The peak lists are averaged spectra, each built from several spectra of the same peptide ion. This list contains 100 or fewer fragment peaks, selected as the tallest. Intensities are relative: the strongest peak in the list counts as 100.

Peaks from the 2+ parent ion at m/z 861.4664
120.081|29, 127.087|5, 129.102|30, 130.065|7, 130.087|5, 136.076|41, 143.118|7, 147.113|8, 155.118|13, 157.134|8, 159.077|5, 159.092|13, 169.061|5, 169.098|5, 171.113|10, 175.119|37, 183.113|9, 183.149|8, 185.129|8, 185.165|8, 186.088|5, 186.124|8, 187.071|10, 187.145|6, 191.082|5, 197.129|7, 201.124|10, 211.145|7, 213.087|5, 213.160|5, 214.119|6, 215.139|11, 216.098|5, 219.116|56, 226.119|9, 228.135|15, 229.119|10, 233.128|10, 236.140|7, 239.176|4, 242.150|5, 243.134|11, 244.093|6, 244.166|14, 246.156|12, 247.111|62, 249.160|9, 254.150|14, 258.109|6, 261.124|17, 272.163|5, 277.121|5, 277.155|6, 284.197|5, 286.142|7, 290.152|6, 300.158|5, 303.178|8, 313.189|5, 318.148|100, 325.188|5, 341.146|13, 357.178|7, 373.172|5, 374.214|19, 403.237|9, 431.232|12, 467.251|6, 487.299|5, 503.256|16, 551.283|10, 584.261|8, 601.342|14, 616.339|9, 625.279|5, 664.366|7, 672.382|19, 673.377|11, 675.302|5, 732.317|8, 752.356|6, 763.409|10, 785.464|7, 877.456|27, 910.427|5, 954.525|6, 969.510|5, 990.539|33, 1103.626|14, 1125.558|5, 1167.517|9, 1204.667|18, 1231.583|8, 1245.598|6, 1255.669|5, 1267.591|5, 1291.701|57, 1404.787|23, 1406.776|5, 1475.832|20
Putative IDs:
1) M[+15.9949]VAISTLLNFIQEAR	high
Modified residues: oxidation on M1; Monoisotopic mass: 1720.9182 Da; Backbone bonds with an ion: 12 of 14; Species: Escherichia coli; Order not shown by the fragments: M1-V2, Q12-E13
Explained peaks: 175.12: y1 | 246.16: y2 | 503.26: y4 | 616.34: y5 | 763.41: y6 | 877.46: y7 | 990.54: y8 | 1103.63: y9 | 1204.67: y10 | 1291.70: y11 | 1404.79: y12 | 1475.83: y13 | 247.11: b2 | 318.15: b3 | 431.23: b4 | 183.11: b2-CH4SO | 254.15: b3-CH4SO | 219.12: a2 | 290.15: a3 | 403.24: a4 | 143.12: internal VA-CO | 157.13: internal AI-CO | 171.11: internal VA | 185.13: internal AI | 187.15: internal TL-CO | 197.13: internal TL-H2O | 201.12: internal IS | 215.14: internal TL | 228.14: internal LN | 242.15: internal IQ | 258.11: internal QE | 272.16: internal AIS | 284.20: internal VAI | 120.08: imm. F

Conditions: The sample was taken from Escherichia coli. Method used for fragmentation: HCD.